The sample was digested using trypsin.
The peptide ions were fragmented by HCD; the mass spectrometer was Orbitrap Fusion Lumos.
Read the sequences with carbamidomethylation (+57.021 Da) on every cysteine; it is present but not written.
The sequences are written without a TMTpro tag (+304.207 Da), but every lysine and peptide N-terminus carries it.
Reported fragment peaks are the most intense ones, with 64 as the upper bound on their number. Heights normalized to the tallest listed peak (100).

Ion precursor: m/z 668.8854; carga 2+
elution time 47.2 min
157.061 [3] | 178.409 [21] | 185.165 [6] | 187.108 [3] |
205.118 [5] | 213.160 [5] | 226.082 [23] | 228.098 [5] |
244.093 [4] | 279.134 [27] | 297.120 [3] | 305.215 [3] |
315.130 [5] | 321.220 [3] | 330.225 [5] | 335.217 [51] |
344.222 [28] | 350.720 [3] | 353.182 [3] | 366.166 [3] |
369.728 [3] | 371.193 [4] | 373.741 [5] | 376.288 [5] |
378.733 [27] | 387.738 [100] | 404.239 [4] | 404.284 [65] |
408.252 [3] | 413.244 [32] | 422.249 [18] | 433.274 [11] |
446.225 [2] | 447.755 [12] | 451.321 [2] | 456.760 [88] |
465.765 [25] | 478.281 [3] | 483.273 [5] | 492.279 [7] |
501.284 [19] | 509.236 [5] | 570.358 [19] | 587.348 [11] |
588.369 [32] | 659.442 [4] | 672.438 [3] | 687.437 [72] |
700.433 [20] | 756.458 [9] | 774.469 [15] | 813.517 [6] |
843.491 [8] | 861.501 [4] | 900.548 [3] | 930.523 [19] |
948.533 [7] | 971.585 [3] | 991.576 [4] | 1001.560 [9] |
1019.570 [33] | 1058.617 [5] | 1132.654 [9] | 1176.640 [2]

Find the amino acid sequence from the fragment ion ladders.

For precursor m/z 668.8854 and charge 2+: neutral mass 1335.756 Da.

Here is the b series, read from the N-terminus and starting from a proton (1.007):
b1 404.284: +403.277 = V with the terminal +304.21
b3 588.369: +184.085 = a gap that could be P + S
b4 687.437: +99.068 = V
b5 774.469: +87.032 = S
b6 861.501: +87.032 = S
b7 948.533: +87.032 = S
b8 1019.570: +71.037 = A
b9 1132.654: +113.084 = L/I
From the last b ion to the whole peptide (MH+, less water): 186.10 = a gap that could be W, or S + V

What the steps support is V<184.085>VSSSAL<186.10>; they leave the rest open. Mass does not tell L from I, so L stands for either.

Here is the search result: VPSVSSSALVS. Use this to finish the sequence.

184.085: PS, 184.085 by calculation
186.10: VS, 186.100 by calculation
Peptide mass: 1335.757 Da (calculated).

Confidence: 99%
Peak annotations:
  187.108 y2-18
  205.118 y2
  305.215 cleaved tag
  371.193 internal PSVS
  376.288 a1
  404.284 b1
  570.358 b3-18
  588.369 b3
  659.442 a4
  687.437 b4
  756.458 b5-18
  774.469 b5
  843.491 b6-18
  861.501 b6
  930.523 b7-18
  948.533 b7
  991.576 a8
  1001.560 b8-18
  1019.570 b8
  1132.654 b9